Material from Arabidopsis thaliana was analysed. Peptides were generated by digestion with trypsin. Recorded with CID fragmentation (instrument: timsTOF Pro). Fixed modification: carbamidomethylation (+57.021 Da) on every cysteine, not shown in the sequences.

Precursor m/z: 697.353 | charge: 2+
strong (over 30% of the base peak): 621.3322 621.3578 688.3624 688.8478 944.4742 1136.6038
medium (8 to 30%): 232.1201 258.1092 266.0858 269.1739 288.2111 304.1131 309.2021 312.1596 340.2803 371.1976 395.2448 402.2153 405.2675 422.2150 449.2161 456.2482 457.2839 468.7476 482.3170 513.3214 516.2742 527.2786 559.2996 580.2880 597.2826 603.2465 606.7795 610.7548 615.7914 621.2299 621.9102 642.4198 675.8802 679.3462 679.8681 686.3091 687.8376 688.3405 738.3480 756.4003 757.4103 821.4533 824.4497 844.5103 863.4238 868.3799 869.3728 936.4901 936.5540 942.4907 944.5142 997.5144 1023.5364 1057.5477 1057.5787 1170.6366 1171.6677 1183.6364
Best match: QELSDTVFDIAR, 60%
Precursor neutral mass: 1392.691 Da
Labelled peaks:
621.3322: y5
821.4533: y7
936.4901: y8
468.7476: y8²⁺
1023.5364: y9
1136.6038: y10
258.1092: b2
371.1976: b3
456.2482: y4-H2O
688.3405: prec-H2O²⁺
688.8478: prec-NH3²⁺